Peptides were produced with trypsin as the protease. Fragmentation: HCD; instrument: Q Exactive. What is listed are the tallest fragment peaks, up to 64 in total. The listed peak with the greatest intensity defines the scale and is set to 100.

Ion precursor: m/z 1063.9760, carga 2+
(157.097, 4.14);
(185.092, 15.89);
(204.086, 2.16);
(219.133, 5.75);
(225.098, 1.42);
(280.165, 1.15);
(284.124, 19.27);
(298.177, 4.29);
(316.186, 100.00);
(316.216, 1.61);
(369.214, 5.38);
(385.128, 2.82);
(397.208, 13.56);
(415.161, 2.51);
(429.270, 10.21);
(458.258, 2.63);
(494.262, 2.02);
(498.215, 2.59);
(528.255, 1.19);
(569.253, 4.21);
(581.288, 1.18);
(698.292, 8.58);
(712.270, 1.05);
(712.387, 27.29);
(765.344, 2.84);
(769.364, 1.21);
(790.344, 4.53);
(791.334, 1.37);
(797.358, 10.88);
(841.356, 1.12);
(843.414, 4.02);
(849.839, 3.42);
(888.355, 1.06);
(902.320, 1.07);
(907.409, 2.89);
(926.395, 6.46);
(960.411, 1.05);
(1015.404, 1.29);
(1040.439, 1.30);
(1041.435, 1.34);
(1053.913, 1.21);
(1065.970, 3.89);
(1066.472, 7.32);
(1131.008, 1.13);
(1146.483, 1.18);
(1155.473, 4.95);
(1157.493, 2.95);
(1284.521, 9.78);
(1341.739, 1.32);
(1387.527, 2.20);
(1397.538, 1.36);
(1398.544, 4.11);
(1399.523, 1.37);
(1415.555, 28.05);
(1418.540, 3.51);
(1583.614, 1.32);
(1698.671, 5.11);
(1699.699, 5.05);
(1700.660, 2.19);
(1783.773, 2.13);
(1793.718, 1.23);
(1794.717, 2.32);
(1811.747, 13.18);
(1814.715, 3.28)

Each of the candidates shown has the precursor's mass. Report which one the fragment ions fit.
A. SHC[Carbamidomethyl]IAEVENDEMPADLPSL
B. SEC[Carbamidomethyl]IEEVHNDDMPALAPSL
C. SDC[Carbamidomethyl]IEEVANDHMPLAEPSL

Chosen: A (SHC[Carbamidomethyl]IAEVENDEMPADLPSL). Matched b and y ions: 18 for A, 3 for B and 3 for C.

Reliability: 99%
Marked peaks: {"internal PS-28": 157.097, "internal PS": 185.092, "y(2)": 219.133, "b(2)": 225.098, "internal PAD": 284.124, "y(3)-18": 298.177, "y(3)": 316.186, "b(3)": 385.128, "internal PADL": 397.208, "internal MPAD": 415.161, "y(4)": 429.270, "internal PADLP": 494.262, "b(4)": 498.215, "b(5)": 569.253, "internal PADLPS": 581.288, "b(6)": 698.292, "y(7)": 712.387, "a(7)": 769.364, "b(7)": 797.358, "b(15)^2": 849.839, "b(8)": 926.395, "b(9)": 1040.439, "b(9) isotope": 1041.435, "b(10)": 1155.473, "b(11)": 1284.521, "b(12)-18": 1397.538, "b(12)": 1415.555, "b(15)": 1698.671, "b(16)-17": 1794.717, "b(16)": 1811.747}